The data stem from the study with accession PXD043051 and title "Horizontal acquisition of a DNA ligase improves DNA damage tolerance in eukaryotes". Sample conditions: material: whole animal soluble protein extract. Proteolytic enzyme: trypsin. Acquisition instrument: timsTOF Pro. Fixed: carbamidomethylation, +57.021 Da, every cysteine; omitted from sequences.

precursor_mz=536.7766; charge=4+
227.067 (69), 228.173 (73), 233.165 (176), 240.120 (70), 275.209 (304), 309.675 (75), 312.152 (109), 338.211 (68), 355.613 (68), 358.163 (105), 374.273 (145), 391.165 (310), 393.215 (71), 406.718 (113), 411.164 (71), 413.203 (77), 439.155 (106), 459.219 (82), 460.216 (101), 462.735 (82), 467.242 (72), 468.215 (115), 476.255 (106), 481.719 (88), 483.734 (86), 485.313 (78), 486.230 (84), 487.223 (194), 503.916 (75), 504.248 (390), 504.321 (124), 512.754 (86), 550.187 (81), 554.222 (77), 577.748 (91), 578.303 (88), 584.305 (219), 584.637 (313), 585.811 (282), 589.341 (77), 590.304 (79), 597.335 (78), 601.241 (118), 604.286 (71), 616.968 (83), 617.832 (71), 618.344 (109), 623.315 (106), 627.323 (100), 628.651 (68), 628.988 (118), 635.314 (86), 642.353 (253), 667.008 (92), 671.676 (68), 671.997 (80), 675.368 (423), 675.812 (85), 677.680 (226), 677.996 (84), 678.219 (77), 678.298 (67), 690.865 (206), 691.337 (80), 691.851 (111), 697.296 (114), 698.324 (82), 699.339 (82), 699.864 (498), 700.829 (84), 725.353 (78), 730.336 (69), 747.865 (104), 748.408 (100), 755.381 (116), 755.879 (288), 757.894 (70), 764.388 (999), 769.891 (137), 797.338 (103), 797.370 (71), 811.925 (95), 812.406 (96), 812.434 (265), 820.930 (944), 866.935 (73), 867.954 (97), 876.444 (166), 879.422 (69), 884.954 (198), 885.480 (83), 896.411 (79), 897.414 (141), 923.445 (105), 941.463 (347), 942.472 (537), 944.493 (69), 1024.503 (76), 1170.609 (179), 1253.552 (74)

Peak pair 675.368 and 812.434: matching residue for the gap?
The residue mass of histidine (H) is 137.059, which matches the gap of 137.066.

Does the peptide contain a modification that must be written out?
No, none to report.

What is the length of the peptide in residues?
18 residues in total.

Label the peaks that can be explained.
  228.173 int VK
  233.165 a2
  275.209 y2
  309.675 y5^2
  358.163 int VEE
  374.273 y3
  406.718 y7^2
  439.155 int EHGD
  485.313 y4-H2O
  486.230 b4-H2O
  487.223 b4-NH3
  504.248 b4
  585.811 y10^2
  590.304 y15^3
  618.344 y5
  628.651 y16^3
  628.988 y16^3+i
  642.353 y11^2
  675.368 y6
  677.680 y17^3
  811.925 y14-H2O^2
  812.406 y14-NH3^2
  812.434 y7
  820.930 y14^2
  876.444 y15-NH3^2
  884.954 y15^2
  923.445 y8-H2O
  941.463 y8
  942.472 y16^2
  1170.609 y10

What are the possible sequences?
1. IFDQVEEITKEHGDEVKK	99%

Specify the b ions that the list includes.
b4.

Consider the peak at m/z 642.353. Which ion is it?
The m/z 642.353 peak is y11^2, meaning the last 11 residues (ITKEHGDEVKK), charge 2+.